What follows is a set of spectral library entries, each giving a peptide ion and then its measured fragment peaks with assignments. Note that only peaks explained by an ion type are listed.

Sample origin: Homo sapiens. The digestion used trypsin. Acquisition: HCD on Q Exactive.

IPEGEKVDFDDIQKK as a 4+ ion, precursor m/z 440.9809
129.103,1.00 y1-H2O | 147.113,0.33 y1 | 120.081,0.32 Imm-F | 550.279,0.24 y14 3+ isotope |
130.087,0.24 y1-NH3 | 549.945,0.20 y14 3+ | 275.208,0.18 y2 | 711.364,0.16 y12 2+ |
746.407,0.11 y6 | 386.241,0.11 y3-NH3 | 631.380,0.11 y5 | 1008.501,0.11 y8 |
403.267,0.10 y3
ID confidence: 0.99